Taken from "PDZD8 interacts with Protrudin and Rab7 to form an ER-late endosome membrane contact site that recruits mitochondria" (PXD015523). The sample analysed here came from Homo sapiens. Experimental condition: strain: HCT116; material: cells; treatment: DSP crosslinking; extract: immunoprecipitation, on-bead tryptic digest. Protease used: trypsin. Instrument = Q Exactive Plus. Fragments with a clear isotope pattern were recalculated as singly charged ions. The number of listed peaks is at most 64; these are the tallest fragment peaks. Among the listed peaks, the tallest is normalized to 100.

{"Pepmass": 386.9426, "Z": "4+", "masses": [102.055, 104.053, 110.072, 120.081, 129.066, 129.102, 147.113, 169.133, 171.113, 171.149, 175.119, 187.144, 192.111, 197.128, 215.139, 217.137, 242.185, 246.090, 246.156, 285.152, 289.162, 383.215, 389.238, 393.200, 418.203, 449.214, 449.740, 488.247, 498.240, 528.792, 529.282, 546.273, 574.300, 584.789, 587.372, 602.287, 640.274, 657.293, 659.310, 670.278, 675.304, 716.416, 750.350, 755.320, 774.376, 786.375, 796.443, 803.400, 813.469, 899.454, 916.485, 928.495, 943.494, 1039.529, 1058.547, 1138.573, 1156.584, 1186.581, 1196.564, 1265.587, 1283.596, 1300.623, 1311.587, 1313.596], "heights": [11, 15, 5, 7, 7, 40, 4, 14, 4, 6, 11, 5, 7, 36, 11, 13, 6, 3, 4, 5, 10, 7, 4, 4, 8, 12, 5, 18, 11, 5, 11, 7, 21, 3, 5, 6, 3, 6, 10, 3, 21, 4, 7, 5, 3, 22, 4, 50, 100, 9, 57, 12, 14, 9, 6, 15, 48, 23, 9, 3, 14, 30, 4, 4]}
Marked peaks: y1 (175.119), y4 (587.372), y5 (716.416), y6 (813.469), y7 (928.495), y9 (1186.581), y10 (1300.623), y6-NH3 (796.443), y8-H2O (1039.529), y9-H2O(2+) (584.789), y10-NH3 (1283.596), a2 (217.137), immonium E (102.055), immonium M (104.053)
Peptide call: IMNEEDPEKQRR
ID confidence: very high, 99%
Mods: none
Intensity explained: 30%
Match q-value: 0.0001
Source protein: PAT complex subunit CCDC47 (CCDC47, Q96A33)
Observed mass: 1543.741 Da